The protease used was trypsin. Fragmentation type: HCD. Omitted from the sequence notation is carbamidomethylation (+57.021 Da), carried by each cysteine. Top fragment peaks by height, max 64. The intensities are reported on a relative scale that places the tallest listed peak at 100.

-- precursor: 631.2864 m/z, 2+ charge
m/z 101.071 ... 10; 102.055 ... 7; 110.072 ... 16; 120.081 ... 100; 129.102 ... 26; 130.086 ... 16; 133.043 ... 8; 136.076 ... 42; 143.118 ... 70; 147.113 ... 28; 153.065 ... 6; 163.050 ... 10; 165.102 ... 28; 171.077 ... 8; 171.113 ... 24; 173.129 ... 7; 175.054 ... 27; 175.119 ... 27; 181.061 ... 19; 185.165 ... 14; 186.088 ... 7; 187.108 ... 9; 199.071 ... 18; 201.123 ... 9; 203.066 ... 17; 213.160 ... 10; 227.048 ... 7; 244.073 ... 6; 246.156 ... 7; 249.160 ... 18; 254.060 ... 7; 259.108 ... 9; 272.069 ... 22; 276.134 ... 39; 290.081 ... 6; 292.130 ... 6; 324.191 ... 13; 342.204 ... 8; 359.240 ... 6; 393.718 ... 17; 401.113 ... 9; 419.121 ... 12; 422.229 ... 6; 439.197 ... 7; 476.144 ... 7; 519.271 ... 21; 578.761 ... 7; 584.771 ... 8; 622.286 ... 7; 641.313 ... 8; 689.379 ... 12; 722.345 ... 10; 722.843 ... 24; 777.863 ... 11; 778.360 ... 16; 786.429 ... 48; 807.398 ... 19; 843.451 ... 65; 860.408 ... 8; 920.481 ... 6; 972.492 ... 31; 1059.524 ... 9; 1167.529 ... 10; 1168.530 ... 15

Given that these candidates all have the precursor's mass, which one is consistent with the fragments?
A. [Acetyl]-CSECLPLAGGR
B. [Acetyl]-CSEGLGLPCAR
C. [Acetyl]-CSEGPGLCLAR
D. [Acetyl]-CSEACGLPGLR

C

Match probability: 0.90
Assignments: y1 = 175.119; y2 = 246.156; y3 = 359.240; y4 = 519.271; y6 = 689.379; y7 = 786.429; y7²⁺ = 393.718; y8 = 843.451; y8²⁺ = 422.229; y9 = 972.492; y10 = 1059.524; b2 = 290.081; b3 = 419.121; b4 = 476.144; b2-H2O = 272.069; b3-H2O = 401.113; a1 = 175.054; p-H2O²⁺ = 622.286; imm. E = 102.055; imm. C(cam) = 133.043